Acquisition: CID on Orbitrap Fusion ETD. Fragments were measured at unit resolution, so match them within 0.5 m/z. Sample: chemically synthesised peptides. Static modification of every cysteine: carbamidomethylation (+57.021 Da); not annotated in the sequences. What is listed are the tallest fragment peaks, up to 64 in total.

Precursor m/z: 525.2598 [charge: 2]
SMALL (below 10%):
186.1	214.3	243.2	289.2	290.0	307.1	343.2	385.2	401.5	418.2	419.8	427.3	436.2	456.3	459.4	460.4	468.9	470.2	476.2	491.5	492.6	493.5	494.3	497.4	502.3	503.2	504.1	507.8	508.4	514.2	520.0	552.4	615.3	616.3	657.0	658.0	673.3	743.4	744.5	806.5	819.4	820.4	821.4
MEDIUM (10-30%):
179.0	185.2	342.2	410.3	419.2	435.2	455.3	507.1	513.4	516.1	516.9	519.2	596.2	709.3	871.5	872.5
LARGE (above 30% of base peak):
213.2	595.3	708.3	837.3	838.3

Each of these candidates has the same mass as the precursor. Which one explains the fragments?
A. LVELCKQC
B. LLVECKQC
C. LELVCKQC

Answer: A

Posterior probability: 99%
Fragment ions: y1 (179.0); y2 (307.1); y3 (435.2); y4 (595.3); y5 (708.3); y6 (837.3); y6^2 (419.2); b2 (213.2); b3 (342.2); b4 (455.3); b5 (615.3); b6 (743.4); b7 (871.5); y3-17 (418.2); y6-18 (819.4); y6-17 (820.4); y6-18^2 (410.3); a2 (185.2); p-18^2 (516.1); y3 M+1 (436.2); b4 M+1 (456.3); y4 M+1 (596.2); b5 M+1 (616.3); y5 M+1 (709.3); y6-17 M+1 (821.4); y6 M+1 (838.3); b7 M+1 (872.5)